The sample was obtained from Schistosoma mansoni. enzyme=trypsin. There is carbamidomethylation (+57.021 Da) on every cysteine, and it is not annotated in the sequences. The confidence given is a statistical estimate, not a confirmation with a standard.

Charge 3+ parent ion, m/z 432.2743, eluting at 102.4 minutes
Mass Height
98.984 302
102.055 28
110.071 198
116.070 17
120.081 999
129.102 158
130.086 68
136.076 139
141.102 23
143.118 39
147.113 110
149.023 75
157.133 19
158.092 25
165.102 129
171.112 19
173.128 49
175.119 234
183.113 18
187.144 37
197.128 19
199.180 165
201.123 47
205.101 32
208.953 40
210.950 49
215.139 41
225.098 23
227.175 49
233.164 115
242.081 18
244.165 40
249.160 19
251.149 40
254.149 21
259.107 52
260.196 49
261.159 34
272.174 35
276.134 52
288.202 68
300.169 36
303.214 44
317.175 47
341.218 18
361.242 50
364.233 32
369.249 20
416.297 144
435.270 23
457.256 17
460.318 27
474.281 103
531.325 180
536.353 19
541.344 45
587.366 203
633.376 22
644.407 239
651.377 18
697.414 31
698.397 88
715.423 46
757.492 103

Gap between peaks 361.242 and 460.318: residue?
The gap amounts to 99.076; the matching residue is valine (V) at residue mass 99.068.

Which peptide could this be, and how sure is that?
LLHSISLAVTLK (confident, 99%)

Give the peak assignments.
mz,ion
110.071,H immonium
129.102,y1-H2O
130.086,y1-NH3
147.113,y1
199.180,a2
227.175,b2
260.196,y2
361.242,y3
364.233,b3
460.318,y4
633.376,b6-H2O
651.377,b6